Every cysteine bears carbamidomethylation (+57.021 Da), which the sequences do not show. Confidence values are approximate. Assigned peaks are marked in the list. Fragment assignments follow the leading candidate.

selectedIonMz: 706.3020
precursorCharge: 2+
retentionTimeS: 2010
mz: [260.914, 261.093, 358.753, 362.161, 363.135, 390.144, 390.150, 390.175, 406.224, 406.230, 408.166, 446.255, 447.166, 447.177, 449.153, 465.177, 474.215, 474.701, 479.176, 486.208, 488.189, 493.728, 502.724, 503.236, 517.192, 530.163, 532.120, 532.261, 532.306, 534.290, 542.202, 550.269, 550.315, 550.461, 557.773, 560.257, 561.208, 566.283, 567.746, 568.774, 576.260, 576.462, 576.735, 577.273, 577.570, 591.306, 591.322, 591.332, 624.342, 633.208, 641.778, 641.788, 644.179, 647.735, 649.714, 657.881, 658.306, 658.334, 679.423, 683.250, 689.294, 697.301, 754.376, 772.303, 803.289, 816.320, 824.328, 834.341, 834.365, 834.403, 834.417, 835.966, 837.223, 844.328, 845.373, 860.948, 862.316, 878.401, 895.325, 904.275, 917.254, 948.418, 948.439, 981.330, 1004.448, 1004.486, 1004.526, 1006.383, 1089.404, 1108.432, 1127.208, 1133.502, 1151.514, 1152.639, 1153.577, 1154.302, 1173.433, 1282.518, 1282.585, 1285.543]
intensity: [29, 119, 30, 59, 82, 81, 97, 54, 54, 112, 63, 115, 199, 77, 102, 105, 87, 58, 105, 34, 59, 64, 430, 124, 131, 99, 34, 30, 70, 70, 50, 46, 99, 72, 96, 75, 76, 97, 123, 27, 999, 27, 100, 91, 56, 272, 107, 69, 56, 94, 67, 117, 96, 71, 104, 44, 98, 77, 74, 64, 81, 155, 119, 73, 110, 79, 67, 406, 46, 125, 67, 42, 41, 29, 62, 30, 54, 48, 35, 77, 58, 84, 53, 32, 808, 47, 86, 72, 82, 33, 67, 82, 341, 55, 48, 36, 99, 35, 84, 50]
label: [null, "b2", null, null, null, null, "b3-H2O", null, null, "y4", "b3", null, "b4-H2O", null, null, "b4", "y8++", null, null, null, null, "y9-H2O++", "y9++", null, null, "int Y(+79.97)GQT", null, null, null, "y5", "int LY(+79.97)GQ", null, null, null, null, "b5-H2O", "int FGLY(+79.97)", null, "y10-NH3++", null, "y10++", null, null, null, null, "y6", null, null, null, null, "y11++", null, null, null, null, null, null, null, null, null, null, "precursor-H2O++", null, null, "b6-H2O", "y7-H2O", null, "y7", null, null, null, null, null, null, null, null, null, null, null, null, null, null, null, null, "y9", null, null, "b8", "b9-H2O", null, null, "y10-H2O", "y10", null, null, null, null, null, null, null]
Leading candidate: EMFGLY(+79.97)GQTTGK
Confidence: confident, 99%
Runners-up: nothing close
Elemental formula: C59H91N14O22PS | Bond coverage: 8 of 11

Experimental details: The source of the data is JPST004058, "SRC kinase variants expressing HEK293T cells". The biological material was derived from Homo sapiens. Recorded for this sample: strain: HEK293T; material: cell lysate; extract: TiO2 phosphopeptide enrichment. The peptides come from proteins digested with trypsin.